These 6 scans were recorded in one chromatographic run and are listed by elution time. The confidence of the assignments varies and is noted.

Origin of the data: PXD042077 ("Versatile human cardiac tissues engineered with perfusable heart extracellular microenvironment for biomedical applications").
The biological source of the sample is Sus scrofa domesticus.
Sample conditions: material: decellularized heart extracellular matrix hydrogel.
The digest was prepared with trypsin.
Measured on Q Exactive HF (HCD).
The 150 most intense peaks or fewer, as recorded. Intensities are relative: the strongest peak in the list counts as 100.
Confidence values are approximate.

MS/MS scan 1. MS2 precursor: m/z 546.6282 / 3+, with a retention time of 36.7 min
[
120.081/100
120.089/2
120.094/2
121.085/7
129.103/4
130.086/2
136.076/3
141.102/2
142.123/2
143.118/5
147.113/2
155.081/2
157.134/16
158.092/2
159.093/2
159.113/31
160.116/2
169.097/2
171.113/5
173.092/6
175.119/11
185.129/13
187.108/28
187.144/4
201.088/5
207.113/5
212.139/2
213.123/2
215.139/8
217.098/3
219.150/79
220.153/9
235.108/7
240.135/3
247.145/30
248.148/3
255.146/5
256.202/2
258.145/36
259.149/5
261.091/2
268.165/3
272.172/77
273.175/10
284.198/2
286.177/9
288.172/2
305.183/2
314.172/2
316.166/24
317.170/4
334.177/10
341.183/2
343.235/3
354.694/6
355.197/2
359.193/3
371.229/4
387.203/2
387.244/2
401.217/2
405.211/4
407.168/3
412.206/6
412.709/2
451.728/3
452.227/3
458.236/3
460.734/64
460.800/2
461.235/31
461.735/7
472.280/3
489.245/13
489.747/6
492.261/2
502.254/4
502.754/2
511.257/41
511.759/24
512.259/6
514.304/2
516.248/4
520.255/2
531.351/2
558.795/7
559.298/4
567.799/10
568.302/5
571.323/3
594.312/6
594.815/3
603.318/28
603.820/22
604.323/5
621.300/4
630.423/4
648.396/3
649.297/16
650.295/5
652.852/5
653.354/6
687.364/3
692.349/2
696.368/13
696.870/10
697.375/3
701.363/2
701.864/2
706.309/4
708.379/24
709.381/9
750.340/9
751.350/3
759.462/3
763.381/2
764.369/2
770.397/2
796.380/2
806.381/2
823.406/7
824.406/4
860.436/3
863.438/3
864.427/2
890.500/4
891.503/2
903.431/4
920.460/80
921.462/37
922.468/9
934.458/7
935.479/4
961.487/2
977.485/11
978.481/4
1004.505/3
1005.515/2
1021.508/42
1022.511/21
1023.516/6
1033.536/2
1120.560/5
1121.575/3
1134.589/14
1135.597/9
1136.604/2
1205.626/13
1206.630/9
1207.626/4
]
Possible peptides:
1. VFSVAITPDH[+57.0215]LEPR, toss-up, 55%
2. VFSVAITPDHLE[+57.0215]PR, long shot, 20%
3. another sequence or form, long shot, 25%
Localization is not certain.
Peak identities, taking the likeliest candidate:
imm(F) 120.081
y7+ 920.460
a2+ 219.150
y2+ 272.172
y7++ 460.734
y8+ 1021.508
y8++ 511.257
y7+ M+1 921.462
internal SVA 258.145
y7++ M+1 461.235
internal SV-CO 159.113
b2+ 247.145
internal SV 187.108
y10++ 603.318
y5+ 708.379
y8++ M+1 511.759
b3-H2O+ 316.166
y10++ M+1 603.820
y8+ M+1 1022.511
internal PDH[+57.0215]LE 649.297
internal AI-CO 157.134
y9+ 1134.589
y10+ 1205.626
internal AI 185.129
y12++ 696.368
y1+ 175.119
y2+ M+1 273.175
b3+ 334.177
y12++ M+1 696.870
y9++ 567.799
y5+ M+1 709.381
internal AIT 286.177
y10+ M+1 1206.630
a2+ M+1 220.153
y9+ M+1 1135.597
y7+ M+2 922.468
internal IT 215.139
y6+ 823.406
imm(F) M+1 121.085
y7++ M+2 461.735
y9-H2O++ 558.795
internal FS 235.108
y8++ M+2 512.259
y6++ 412.206
y5++ 354.694
y10-H2O++ 594.312
y11++ M+1 653.354
y8+ M+2 1023.516
y10++ M+2 604.323
y9++ M+1 568.302
internal FS-CO 207.113
internal VA-CO 143.118
y2-NH3+ 255.146
y11++ 652.852
internal PDH[+57.0215]LE M+1 650.295
internal VA 171.113
internal SVA M+1 259.149
internal FSVA 405.211
b3-H2O+ M+1 317.170
y8-H2O++ 502.254
y9-H2O++ M+1 559.298
internal SVAI 371.229
y6+ M+1 824.406
y10+ M+2 1207.626
y7-NH3+ 903.431
internal IT-CO 187.144
y10-H2O++ M+1 594.815
internal PDH[+57.0215] 407.168
y12++ M+2 697.375
internal AIT-H2O 268.165
y12-H2O++ 687.364
y7-H2O++ 451.728
b2+ M+1 248.148
internal SVA-H2O 240.135
internal FS-H2O 217.098
y7-H2O++ M+1 452.227
y5++ M+1 355.197
internal PDH[+57.0215]L 520.255
internal SV-H2O 169.097
y3+ 401.217
internal SV-CO M+1 160.116
y1-NH3+ 158.092
internal VAI 284.198
y9+ M+2 1136.604
y8-H2O++ M+1 502.754
y4+ 514.304
y6-NH3+ 806.381
y6++ M+1 412.709

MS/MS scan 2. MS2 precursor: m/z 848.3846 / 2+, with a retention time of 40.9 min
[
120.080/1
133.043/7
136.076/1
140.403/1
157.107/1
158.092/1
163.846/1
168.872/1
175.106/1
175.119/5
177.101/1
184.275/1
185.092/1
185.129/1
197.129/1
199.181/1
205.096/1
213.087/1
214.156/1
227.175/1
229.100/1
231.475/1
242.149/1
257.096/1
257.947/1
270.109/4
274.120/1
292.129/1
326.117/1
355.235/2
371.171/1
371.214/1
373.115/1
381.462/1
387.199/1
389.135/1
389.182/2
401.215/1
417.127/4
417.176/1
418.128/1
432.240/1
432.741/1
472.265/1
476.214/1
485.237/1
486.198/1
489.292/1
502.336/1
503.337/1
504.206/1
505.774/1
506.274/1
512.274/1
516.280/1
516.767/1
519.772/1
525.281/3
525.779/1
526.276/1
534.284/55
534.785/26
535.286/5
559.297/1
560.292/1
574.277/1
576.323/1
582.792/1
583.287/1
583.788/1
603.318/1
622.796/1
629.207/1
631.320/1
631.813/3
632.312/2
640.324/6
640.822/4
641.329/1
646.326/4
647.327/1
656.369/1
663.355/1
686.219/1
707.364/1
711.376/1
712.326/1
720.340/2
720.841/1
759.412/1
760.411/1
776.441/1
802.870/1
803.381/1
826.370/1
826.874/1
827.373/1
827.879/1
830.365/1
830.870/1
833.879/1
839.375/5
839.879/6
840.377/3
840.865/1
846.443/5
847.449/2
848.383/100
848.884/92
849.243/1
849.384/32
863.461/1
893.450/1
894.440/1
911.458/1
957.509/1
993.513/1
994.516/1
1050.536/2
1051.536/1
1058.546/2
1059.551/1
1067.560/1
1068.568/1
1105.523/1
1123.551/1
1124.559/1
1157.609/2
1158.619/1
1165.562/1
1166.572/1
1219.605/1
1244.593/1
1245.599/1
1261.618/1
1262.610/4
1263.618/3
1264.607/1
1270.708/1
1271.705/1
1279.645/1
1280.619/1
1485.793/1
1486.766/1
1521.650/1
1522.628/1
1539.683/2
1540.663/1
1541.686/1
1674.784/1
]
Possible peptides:
1. C[+39.9949]LC[+57.0215]PDGFSLSSTGRR, likely, 75%
2. another sequence or form, long shot, 25%
Peak identities:
precursor++ 848.383
precursor++ M+1 848.884
y10++ 534.284
precursor++ M+2 849.384
y10++ M+1 534.785
imm(C(cam)) 133.043
precursor-H2O++ M+1 839.879
y12++ 640.324
precursor-H2O++ 839.375
y8-NH3+ 846.443
y1+ 175.119
y10++ M+2 535.286
b3+ 417.127
y12-NH3+ 1262.610
internal PDG 270.109
y12++ M+1 640.822
y6-NH3+ 646.326
y12-NH3++ 631.813
y12-NH3+ M+1 1263.618
y10-H2O++ 525.281
precursor-H2O++ M+2 840.377
y12-NH3++ M+1 632.312
y10-NH3+ 1050.536
y8-NH3+ M+1 847.449
y13++ 720.340
b14+ 1521.650
y5-NH3+ 559.297
b2+ 257.096
y7-NH3+ 759.412
y10-NH3+ M+1 1051.536
y10-H2O++ M+1 525.779
y6+ 663.355
internal PD 213.087
y11-NH3+ 1165.562
y13++ M+1 720.841
y6-NH3+ M+1 647.327
y12+ 1279.645
internal LC[+57.0215] 274.120
a2+ 229.100
y9-NH3+ 993.513
y11-NH3++ 583.287
internal GFS 292.129
b3+ M+1 418.128
y8++ 432.240
y12-H2O++ 631.320
y9++ 505.774
y4-NH3+ 472.265
internal PDGFS 504.206
internal PDGF 417.176
y12++ M+2 641.329
y5+ 576.323
y10+ 1067.560
y3-NH3+ 371.214
b5+ 629.207
y11-NH3+ M+1 1166.572
a3+ 389.135
internal GF-CO 177.101
y7-NH3+ M+1 760.411
y4+ 489.292
y7+ 776.441
y11-H2O++ 582.792
y9-NH3+ M+1 994.516
imm(F) 120.080
y10+ M+1 1068.568
y9++ M+1 506.274
y10-H2O++ M+2 526.276
y8++ M+1 432.741
y1-NH3+ 158.092
y11-NH3++ M+1 583.788
internal GF 205.096
y1-H2O+ 157.107
internal PD-CO 185.092

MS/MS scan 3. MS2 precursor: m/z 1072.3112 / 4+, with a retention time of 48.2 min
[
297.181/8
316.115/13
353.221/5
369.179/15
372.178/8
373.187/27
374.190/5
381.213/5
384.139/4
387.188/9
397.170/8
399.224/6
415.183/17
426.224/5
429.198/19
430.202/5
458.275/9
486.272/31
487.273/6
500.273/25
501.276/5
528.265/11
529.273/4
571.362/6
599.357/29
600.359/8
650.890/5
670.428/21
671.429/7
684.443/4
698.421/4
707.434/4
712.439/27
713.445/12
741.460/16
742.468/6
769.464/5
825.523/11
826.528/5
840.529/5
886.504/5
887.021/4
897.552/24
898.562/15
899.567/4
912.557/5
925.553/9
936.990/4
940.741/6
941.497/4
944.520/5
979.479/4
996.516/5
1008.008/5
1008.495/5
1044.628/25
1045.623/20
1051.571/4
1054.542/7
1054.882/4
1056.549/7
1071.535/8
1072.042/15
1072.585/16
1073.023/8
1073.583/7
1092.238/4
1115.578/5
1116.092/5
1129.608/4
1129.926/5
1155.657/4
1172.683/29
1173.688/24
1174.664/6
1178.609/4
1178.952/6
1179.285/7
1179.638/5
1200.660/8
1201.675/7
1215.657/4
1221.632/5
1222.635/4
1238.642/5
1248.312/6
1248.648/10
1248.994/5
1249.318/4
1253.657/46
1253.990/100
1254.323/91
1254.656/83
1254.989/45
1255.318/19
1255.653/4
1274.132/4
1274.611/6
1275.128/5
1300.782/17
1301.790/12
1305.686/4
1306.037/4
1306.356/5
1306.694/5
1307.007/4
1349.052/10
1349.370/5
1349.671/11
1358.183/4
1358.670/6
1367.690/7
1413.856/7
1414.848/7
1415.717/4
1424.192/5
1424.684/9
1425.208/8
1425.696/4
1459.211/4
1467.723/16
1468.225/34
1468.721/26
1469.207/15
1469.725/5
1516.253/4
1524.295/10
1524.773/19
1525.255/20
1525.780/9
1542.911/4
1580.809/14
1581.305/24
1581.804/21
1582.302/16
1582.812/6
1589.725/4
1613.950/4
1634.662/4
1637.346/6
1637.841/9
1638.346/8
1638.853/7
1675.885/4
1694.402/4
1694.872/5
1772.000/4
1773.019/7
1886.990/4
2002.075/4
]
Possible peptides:
1. IEEGVPQFLILISS[+27.9949]GKSDDEVDDSAAELKQFGVAPLTIAR, toss-up, 40%
2. IEEGVPQFLILIS[+27.9949]SGKSDDEVDDSAAELKQFGVAPLTIAR, long shot, 30%
3. IEEGVPQFLILISSGKS[+27.9949]DDEVDDSAAELKQFGVAPLTIAR, long shot, 15%
4. another sequence or form, long shot, 15%
Localization is not certain.
Peak identities, taking the likeliest candidate:
y35+++ M+1 1253.990
y35+++ M+2 1254.323
y35+++ M+3 1254.656
y35+++ 1253.657
y28++ M+1 1468.225
internal PQFL 486.272
y11+ 1172.683
internal PQFLI 599.357
internal PQFLIL 712.439
internal PQF 373.187
y28++ M+2 1468.721
y10+ 1044.628
a5+ 500.273
y30++ M+1 1581.305
y9+ 897.552
y11+ M+1 1173.688
y6+ 670.428
y30++ M+2 1581.804
y10+ M+1 1045.623
b4+ 429.198
internal EEGV 415.183
y12+ 1300.782
y7+ 741.460
y28++ 1467.723
y30++ M+3 1582.302
y9+ M+1 898.562
y30++ 1580.809
internal EEG 316.115
internal PQFLIL M+1 713.445
y12+ M+1 1301.790
b5+ 528.265
y31++ M+1 1637.841
y27++ M+1 1424.684
internal PQFLI M+1 600.359
b3+ 372.178
y31++ M+2 1638.346
y6+ M+1 671.429
y33+++ M+2 1179.285
y31++ M+3 1638.853
y13+ M+1 1414.848
y17+ M+1 1773.019
y13+ 1413.856
internal PQFL M+1 487.273
y7+ M+1 742.468
y33+++ M+1 1178.952
y31++ 1637.346
b4+ M+1 430.202
b9-NH3+ 996.516
b35+++ 1238.642
internal PQF M+1 374.190
y17++ 886.504
y8+ 840.529
a5+ M+1 501.276
y27++ 1424.192
y23-H2O++ 1221.632
y12++ 650.890
y21++ 1115.578
y17+ 1772.000
y28-NH3++ 1459.211
y13++ 707.434
y26-NH3++ 1358.183
y13-H2O++ 698.421
y37+++ 1305.686
y27-NH3++ 1415.717
b5+ M+1 529.273
y33+++ 1178.609
y15+ 1613.950
y24++ 1274.132
y32+++ 1129.608
y9+ M+2 899.567
y11-NH3+ 1155.657
y19+ 2002.075
y14+ 1542.911

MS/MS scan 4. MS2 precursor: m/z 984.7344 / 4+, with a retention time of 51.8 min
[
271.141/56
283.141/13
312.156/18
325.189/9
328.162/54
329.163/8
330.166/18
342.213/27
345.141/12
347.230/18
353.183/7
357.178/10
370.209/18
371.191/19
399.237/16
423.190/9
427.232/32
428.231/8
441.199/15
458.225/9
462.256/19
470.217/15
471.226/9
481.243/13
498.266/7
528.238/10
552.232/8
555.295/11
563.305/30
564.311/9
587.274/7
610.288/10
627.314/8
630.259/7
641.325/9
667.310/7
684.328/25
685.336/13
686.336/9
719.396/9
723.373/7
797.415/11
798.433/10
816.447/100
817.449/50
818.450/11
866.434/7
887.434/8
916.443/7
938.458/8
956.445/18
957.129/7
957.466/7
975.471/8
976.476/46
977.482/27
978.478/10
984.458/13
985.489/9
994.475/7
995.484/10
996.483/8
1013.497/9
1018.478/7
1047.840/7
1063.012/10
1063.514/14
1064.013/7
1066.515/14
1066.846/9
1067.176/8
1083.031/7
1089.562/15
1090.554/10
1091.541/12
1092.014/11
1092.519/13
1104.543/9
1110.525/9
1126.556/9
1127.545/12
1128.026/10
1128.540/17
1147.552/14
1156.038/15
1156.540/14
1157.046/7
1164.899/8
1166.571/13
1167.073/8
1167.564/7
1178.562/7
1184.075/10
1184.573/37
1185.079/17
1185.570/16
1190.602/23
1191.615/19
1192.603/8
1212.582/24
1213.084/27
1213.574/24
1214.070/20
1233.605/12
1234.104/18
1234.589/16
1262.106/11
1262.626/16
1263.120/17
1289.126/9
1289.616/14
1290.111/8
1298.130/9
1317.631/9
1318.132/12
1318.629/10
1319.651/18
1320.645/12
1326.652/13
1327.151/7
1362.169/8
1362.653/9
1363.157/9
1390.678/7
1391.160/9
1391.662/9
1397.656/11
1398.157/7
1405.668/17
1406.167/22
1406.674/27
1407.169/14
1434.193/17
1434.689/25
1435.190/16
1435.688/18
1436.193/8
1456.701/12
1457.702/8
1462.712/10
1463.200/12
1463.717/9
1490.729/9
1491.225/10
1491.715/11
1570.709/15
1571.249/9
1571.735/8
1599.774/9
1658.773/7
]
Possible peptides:
1. [+57.0215]-VGNVQELSELSEQVLETLHDAMHETLC[+57.0215]PGVTDISK, long shot, 30%
2. VGNVQE[+57.0215]LSELSEQVLETLHDAMHETLC[+57.0215]PGVTDISK, long shot, 10%
3. VGNVQELSELSEQVLETLH[+57.0215]DAMHETLC[+57.0215]PGVTDISK, long shot, 5%
4. another sequence or form, toss-up, 55%
Localization is not certain.
Peak identities, taking the likeliest candidate:
y8+ 816.447
internal GNV 271.141
b3+ 328.162
y8+ M+1 817.449
y9+ 976.476
b4+ 427.232
y5+ 563.305
y25++ M+2 1406.674
y9+ M+1 977.482
b6+ 684.328
y11+ 1190.602
y25++ M+1 1406.167
y4+ 462.256
internal QEL 371.191
y11+ M+1 1191.615
y3+ 347.230
y22++ M+1 1234.104
internal ELS-H2O 312.156
internal ELS 330.166
y12+ 1319.651
y25++ 1405.668
a4+ 399.237
y14-NH3+ 1570.709
y10+ 1089.562
y25++ M+3 1407.169
y19++ M+1 1063.514
b6+ M+1 685.336
b21-NH3++ 1166.571
internal ETLH 481.243
y13+ 1456.701
y20++ 1127.545
y22++ 1233.605
y12+ M+1 1320.645
internal SEQ 345.141
b5+ 555.295
y8+ M+2 818.450
b7+ 797.415
internal VQE 357.178
y19++ 1063.012
y21++ 1184.075
y9+ M+2 978.478
b9-H2O+ 995.484
y8-H2O+ 798.433
b10+ 1126.556
b9+ 1013.497
y7+ 719.396
b6+ M+2 686.336
internal QELS 458.225
y5+ M+1 564.311
y23-NH3++ 1289.126
b9-H2O+ M+1 996.483
y13+ M+1 1457.702
b3+ M+1 329.163
b21-NH3++ M+1 1167.073
y24++ 1362.169
internal QEL-H2O 353.183
b6-NH3+ 667.310
y19++ M+2 1064.013
b8-H2O+ 866.434
y15+ 1658.773

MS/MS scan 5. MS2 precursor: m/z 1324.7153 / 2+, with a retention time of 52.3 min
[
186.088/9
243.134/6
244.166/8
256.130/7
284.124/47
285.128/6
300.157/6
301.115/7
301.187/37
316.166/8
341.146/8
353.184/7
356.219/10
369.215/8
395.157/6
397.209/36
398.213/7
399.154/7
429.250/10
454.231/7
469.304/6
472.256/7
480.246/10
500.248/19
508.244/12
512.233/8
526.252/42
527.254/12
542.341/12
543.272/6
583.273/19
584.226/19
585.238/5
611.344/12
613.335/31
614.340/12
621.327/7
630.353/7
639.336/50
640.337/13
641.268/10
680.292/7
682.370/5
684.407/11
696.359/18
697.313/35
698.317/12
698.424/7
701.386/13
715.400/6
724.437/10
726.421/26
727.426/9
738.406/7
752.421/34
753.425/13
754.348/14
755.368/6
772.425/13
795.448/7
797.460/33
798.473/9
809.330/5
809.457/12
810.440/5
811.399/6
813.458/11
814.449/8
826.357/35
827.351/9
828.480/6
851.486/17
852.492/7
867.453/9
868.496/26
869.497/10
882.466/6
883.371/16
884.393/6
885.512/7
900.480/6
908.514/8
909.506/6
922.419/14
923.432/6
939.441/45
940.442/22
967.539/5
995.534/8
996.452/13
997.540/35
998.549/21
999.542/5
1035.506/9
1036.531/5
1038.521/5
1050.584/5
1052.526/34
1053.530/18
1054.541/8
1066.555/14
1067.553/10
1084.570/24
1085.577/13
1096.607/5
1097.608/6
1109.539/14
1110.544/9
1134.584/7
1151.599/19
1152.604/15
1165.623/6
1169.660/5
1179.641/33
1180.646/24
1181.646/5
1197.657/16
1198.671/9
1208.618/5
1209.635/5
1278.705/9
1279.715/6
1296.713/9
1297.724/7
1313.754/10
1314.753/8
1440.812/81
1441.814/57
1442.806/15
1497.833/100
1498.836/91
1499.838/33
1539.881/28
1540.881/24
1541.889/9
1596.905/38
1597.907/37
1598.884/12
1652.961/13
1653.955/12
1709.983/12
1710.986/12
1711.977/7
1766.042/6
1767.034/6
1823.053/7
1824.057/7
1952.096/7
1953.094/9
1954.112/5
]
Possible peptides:
1. NADPGELELIVPSPAFILAAESLPK[+57.0215], long shot, 35%
2. NADPGELELIVPSPAFILAAE[+57.0215]SLPK, long shot, 25%
3. another sequence or form, toss-up, 40%
Localization is not certain.
Peak identities, taking the likeliest candidate:
y14+ 1497.833
y14+ M+1 1498.836
internal PGELEL 639.336
internal ADP 284.124
b9+ 939.441
internal PGELE 526.252
y15+ 1596.905
y15+ M+1 1597.907
y2+ 301.187
internal PGEL 397.209
b8+ 826.357
b7+ 697.313
b10+ 1052.526
y14+ M+2 1499.838
internal PSPAFI 613.335
b9+ M+1 940.442
b6+ 584.226
internal PSPAF 500.248
b11+ 1151.599
b10+ M+1 1053.530
b11+ M+1 1152.604
b9-NH3+ 922.419
internal PGELEL M+1 640.337
y6+ 701.386
y7+ 772.425
internal PGELE M+1 527.254
b7+ M+1 698.317
y16+ 1709.983
y16+ M+1 1710.986
internal PSPAFI M+1 614.340
internal PAFI 429.250
y12+ 1313.754
internal LEL 356.219
b2+ 186.088
y18+ M+1 1953.094
y12-NH3+ 1296.713
b10-NH3+ 1035.506
b10+ M+2 1054.541
y12+ M+1 1314.753
internal PAF 316.166
internal ADPG 341.146
y17+ 1823.053
b7-NH3+ 680.292
y8+ 885.512
y18+ 1952.096
internal PGEL M+1 398.213
b11-NH3+ 1134.584
y5+ 630.353
y17+ M+1 1824.057
internal PSPA 353.184
internal SPA 256.130
internal DPGE 399.154
y12-NH3+ M+1 1297.724
b3+ 301.115
y16+ M+2 1711.977
internal ADP M+1 285.128
y20++ 1097.608
internal LELI 469.304
internal GEL 300.157
y18-H2O++ 967.539
y18+ M+2 1954.112
b8-NH3+ 809.330

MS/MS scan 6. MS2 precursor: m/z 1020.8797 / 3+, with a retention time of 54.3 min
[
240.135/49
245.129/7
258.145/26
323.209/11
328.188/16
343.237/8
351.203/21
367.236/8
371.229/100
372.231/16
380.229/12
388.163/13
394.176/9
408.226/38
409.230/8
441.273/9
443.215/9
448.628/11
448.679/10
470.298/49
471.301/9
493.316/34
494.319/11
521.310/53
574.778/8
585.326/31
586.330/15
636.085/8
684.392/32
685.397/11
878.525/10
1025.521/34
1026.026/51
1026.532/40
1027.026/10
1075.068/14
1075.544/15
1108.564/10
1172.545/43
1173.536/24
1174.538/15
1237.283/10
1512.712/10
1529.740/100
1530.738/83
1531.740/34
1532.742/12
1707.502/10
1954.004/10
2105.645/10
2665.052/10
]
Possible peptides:
1. [+43.0058]-TIIVDVLDVPGPVGIPFLPHNLTTDSC[+57.0215]K, toss-up, 40%
2. another sequence or form, toss-up, 60%
Peak identities:
b3+ 371.229
y13+ 1529.740
y13+ M+1 1530.738
internal PGPVGI 521.310
y19++ M+1 1026.026
b2-H2O+ 240.135
b4+ 470.298
y10+ 1172.545
y19++ M+2 1026.532
internal PGPVG 408.226
y19++ 1025.521
y13+ M+2 1531.740
b6+ 684.392
b5+ 585.326
b2+ 258.145
internal VPGP 351.203
internal IVD 328.188
b3+ M+1 372.231
b5+ M+1 586.330
y20++ 1075.068
y13+ M+3 1532.742
b6+ M+1 685.397
y19++ M+3 1027.026
y13-NH3+ 1512.712
y3+ 394.176
internal IPFL 471.301
internal IIVD 441.273
internal DVLD 443.215
a3+ 343.237
internal PGPVG M+1 409.230
internal PVGI 367.236
internal PF 245.129